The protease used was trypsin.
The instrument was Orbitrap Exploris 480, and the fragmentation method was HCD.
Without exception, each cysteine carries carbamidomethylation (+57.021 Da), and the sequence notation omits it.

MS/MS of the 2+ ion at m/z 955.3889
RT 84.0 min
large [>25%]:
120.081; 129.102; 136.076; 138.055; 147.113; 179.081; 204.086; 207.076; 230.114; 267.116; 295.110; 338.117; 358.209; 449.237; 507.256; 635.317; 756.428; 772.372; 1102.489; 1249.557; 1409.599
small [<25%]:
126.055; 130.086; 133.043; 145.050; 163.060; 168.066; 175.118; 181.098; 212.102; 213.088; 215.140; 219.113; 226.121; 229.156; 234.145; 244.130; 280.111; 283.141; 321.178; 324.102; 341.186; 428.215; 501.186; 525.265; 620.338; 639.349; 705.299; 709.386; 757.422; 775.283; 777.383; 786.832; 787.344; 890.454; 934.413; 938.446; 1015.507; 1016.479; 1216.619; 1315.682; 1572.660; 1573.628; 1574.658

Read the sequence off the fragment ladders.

Charge 2+ and m/z 955.3889 put the neutral mass of the precursor at 1908.763 Da.

y series, C-terminal end first, starting from the mass of water plus a proton (19.018):
y1 147.113: +128.095 = K
y2 234.145: +87.032 = S
y3 321.178: +87.033 = S
y 449.237: +128.059 = possibly Q, or A + G (order not shown)
y 635.317: +186.080 = W
y 772.372: +137.055 = H
y 1102.489: +330.117 = a gap of unknown composition
y 1249.557: +147.068 = F
y 1409.599: +160.042 = C(+57.02)
y 1572.660: +163.061 = Y
Intact peptide (MH+) less the final y ion: 337.11 = a gap of unknown composition

b series | from N-terminus | start H+ (1.007):
b1 207.076: +206.069 = Y with the terminal +43.01
b2 338.117: +131.041 = M
b3 501.186: +163.069 = Y

Reading, N- to C-terminus: [Carbamyl]-YMYCF<330.117>HW<128.059>SSK (unresolved stretches are given as masses).

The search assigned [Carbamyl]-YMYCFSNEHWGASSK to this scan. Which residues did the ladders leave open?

330.117: SNE, 330.118 by calculation
128.059: GA, 128.059 by calculation
Peptide mass: 1908.756 Da (calculated).

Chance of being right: 0.85
Peak labels:
120.081 imm. F
129.102 y_1-H2O
130.086 y_1-NH3
133.043 imm. C(cam)
136.076 imm. Y
147.113 y_1
179.081 a_1
207.076 b_1
234.145 y_2
267.116 internal MY-CO
295.110 internal MY
321.178 y_3
324.102 internal YC
338.117 b_2
449.237 y_5
501.186 b_3
635.317 y_6
705.299 y_12²⁺
772.372 y_7
786.832 y_13²⁺
1102.489 y_10
1249.557 y_11
1409.599 y_12
1572.660 y_13